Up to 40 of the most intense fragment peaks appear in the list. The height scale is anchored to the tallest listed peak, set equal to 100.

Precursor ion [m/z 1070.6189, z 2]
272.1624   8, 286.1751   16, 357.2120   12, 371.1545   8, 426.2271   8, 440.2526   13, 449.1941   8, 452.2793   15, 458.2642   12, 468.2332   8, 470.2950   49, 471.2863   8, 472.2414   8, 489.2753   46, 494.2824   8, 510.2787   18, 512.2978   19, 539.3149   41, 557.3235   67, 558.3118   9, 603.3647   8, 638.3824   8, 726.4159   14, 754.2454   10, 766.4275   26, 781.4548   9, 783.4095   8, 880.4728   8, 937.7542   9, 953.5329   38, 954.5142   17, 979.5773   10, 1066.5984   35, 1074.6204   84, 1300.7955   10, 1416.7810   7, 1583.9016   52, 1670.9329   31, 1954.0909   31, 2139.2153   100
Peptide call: SVVALSPADLLPVLYLSLNR
Confidence: 90%
Mods: none; Explained intensity: 61%; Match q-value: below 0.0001; From protein: DNA ligase (LIG1, A0A3S5ZPU0); Protein positions: 467-486; Organism: Bos taurus
Ion assignments: {"y4": 489.2753, "y9": 1074.6204, "y11": 1300.7955, "y14": 1583.9016, "y15": 1670.9329, "y18": 1954.0909, "b3": 286.1751, "b4": 357.2120, "b5": 470.2950, "b6": 557.3235, "b10": 953.5329, "b11": 1066.5984, "y4-17": 472.2414, "b5-18": 452.2793, "b6-18": 539.3149, "int. SPAD": 371.1545}

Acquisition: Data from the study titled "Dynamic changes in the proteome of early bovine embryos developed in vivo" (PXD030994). In terms of species, the sample is from Bos taurus. Embryo pools lysed, reduced, alkylated and Trypsin/LysC digested with PreOmics iST kit; one embryo-equivalent (~300 ng) on Aurora C18 nanoLC column, 120 min gradient, timsTOF Pro DDA-PASEF; spectral counting quantification. Sample conditions: strain: Holstein (donor dams); material: pooled embryos; setting: developed in vivo; time: blastocyst. The proteins underwent trypsin digestion. Run on timsTOF Pro.